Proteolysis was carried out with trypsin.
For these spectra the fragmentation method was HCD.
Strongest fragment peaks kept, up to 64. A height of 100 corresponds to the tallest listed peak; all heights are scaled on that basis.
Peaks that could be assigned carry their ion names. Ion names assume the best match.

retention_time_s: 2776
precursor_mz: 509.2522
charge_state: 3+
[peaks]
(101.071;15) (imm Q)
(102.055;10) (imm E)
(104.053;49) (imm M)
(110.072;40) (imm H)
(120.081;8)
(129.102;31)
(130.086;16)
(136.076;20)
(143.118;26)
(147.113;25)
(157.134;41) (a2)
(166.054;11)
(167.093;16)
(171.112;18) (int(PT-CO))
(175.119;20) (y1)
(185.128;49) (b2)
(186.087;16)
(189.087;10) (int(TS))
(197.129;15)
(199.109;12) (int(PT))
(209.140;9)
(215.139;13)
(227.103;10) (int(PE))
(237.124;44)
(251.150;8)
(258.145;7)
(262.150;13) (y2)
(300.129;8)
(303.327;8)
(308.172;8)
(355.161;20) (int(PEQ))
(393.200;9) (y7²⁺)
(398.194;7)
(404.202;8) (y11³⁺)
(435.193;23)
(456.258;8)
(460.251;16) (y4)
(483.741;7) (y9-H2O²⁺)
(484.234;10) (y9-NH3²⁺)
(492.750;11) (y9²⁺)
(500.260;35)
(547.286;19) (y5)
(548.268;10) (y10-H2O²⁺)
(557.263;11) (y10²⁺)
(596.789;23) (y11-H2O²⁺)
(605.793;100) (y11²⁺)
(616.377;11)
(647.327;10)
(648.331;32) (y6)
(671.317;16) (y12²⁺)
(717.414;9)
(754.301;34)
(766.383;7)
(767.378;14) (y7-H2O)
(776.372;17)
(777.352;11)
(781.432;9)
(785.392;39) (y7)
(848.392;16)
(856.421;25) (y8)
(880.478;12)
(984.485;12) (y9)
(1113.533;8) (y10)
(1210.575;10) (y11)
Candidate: LAMPEQAHTSPTSR (high)
Chemical formula: C63H104N20O22S
Calculated mass: 1524.7355 Da
Error: -0.5 ppm
Intensity explained: 58%
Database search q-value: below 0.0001
Precursor neutral mass: 1524.735 Da
Order taken from the database: L1-A2, P11-T12